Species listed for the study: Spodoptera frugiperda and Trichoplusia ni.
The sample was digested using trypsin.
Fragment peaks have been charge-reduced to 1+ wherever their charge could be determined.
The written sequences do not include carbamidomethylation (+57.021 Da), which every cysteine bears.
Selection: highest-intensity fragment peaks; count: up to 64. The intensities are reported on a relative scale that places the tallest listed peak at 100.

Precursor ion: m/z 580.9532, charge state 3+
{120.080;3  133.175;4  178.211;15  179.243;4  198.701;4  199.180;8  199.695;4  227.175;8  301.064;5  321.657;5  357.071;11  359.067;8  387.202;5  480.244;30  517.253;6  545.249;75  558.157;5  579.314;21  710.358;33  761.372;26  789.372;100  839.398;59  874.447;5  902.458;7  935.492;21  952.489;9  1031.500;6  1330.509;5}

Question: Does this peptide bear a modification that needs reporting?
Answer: No reportable modification.

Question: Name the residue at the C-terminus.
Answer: Lysine [K].

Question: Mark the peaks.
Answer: 120.080 is immonium F, 321.657 is b6(2+), 480.244 is y4, 517.253 is a5, 545.249 is b5, 579.314 is y5, 710.358 is y6, 789.372 is b7, 839.398 is y7, 902.458 is b8, 952.489 is y8, 1031.500 is b9

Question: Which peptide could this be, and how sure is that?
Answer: REMGAPFIEMVGFEK (prob. 99%)